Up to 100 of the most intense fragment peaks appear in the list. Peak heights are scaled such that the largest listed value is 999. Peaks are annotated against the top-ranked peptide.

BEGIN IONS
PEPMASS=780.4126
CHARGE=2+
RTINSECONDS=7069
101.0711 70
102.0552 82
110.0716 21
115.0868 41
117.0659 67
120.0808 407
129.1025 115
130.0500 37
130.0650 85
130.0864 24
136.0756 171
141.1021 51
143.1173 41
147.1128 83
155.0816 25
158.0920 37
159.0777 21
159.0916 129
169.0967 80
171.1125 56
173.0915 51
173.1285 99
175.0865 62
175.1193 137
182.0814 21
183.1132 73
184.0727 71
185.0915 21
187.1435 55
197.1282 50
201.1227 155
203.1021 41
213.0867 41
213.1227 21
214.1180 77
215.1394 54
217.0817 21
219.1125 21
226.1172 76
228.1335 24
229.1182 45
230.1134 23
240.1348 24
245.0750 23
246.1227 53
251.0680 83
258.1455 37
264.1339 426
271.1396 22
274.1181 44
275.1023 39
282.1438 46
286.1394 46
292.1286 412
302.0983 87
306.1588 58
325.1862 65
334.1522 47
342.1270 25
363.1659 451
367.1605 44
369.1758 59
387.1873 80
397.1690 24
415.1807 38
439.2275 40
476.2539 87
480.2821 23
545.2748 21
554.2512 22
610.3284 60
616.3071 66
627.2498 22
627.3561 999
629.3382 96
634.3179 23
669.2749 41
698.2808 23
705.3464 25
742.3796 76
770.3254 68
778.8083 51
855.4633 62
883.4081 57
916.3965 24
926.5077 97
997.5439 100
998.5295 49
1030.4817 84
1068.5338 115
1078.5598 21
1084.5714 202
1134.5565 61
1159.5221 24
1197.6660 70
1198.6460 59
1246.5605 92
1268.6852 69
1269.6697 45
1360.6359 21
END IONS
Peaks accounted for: 175.1193 y1 +R; 627.3561 y6; 742.3796 y7 +D; 855.4633 y8 +L; 926.5077 y9 +A; 997.5439 y10 +A; 1084.5714 y11 +S; 1197.6660 y12 +L; 1268.6852 y13 +A; 292.1286 b2 +(cam)-SF; 363.1659 b3 +A; 476.2539 b4 +L; 634.3179 b6 +SA; 705.3464 b7 +A; 158.0920 y1-17; 610.3284 y6-17; 274.1181 b2-18; 545.2748 b5-18; 616.3071 b6-18; 117.0659 a1; 264.1339 a2; 155.0816 PG internal; 159.0777 SA internal; 173.1285 LS-28 internal; 183.1132 LS-18 internal; 185.0915 DP-28 internal; 201.1227 LS internal; 213.0867 DP internal; 219.1125 FA internal; 226.1172 PGA internal; 228.1335 LN internal; 229.1182 LD internal; 230.1134 SAA internal; 120.0808 Imm-F
Best candidate: (cam)-SFALSAALDPGALNR, 0.70
Observed mass: 1558.811 Da

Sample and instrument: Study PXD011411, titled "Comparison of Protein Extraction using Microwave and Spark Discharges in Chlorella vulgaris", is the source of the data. Sample source (organism): Chlorella vulgaris. Experimental condition: material: whole cells; treatment: spark discharge; extract: pellet; time: directly processed. The digest was prepared with trypsin. Fragment spectra were generated by HCD and measured on Q Exactive.